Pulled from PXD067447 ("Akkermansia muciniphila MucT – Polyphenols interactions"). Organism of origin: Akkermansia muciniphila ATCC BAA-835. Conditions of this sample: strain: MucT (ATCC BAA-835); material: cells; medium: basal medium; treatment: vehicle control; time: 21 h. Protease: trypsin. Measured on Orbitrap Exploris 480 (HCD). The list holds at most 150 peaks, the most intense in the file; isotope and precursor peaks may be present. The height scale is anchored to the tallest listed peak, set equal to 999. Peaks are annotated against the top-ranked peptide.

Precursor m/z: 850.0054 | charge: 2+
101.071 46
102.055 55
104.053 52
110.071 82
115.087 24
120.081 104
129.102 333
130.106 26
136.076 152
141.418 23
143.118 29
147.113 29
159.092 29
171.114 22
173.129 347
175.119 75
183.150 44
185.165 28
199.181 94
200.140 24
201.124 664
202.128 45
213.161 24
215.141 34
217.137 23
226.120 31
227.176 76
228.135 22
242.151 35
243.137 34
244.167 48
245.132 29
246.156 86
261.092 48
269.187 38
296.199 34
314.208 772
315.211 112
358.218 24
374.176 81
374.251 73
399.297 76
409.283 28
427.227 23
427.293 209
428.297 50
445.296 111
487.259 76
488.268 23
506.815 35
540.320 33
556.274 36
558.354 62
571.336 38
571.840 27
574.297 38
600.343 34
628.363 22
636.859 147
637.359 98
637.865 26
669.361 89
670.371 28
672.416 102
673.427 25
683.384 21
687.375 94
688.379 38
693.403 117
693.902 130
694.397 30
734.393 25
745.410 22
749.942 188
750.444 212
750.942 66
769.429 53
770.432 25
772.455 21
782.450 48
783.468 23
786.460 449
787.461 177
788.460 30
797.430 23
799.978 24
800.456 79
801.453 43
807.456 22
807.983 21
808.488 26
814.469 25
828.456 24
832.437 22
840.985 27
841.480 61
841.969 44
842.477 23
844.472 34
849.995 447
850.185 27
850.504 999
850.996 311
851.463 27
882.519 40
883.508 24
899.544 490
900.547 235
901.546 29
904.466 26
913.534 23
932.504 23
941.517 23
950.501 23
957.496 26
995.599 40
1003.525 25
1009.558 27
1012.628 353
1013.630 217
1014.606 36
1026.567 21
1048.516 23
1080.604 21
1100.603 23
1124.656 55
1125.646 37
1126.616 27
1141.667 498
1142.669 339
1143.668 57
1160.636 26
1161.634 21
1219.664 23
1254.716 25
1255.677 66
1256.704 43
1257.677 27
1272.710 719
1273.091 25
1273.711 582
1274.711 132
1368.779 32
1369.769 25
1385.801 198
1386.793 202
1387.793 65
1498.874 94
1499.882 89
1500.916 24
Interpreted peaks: y1 +R = 175.119, y2 +A = 246.156, y3 +K = 374.251, y6 +NIA = 672.416, y7 +N = 786.460, y8 +I = 899.544, y9 +L = 1012.628, y9++ = 506.815, y10 +E = 1141.667, y10++ = 571.336, y11 +M = 1272.710, y11++ = 636.859, y12 +I = 1385.801, y12++ = 693.403, y13 +L = 1498.874, y13++ = 749.942, b2 +TV = 201.124, b3 +L = 314.208, b4 +I = 427.293, b6 +ME = 687.375, b7 +L = 800.456, b8 +I = 913.534, b11 +NNI = 1254.716, y7-NH3 = 769.429, y8-NH3 = 882.519, y9-NH3 = 995.599, y10-NH3 = 1124.656, y11-NH3 = 1255.677, y12-NH3 = 1368.779, b3-H2O = 296.199, b4-H2O = 409.283, b5-H2O = 540.320, b6-H2O = 669.361, b7-H2O = 782.450, a2 = 173.129, a4 = 399.297, precursor-NH3++ = 841.480, precursor++ = 849.995, int. VL-CO = 185.165, int. LI-CO = 199.181, int. AK = 200.140, int. VL = 213.161, int. IM-CO = 217.137, int. LI = 227.176, int. IN = 228.135, int. IM = 245.132, int. ME = 261.092, int. LIM = 358.218, int. IME = 374.176, int. LIME = 487.259, imm E = 102.055, imm M = 104.053, b2 isotope = 202.128, b3 isotope = 315.211, b4 isotope = 428.297, y10++ isotope = 571.840, y11++ isotope = 637.359, y11++ 2nd isotope = 637.865, b6 isotope = 688.379, y12++ isotope = 693.902, y13++ isotope = 750.444, y13++ 2nd isotope = 750.942, y7-NH3 isotope = 770.432, y7 isotope = 787.461, y7 2nd isotope = 788.460, b7 isotope = 801.453, y8 isotope = 900.547, y8 2nd isotope = 901.546, y9 isotope = 1013.630, y10 isotope = 1142.669, y10 2nd isotope = 1143.668, y11 isotope = 1273.711, y11 2nd isotope = 1274.711, y12 isotope = 1386.793, y12 2nd isotope = 1387.793, y13 isotope = 1499.882
Peptide candidates:
  TVLIMELINNIAKAR - 99%
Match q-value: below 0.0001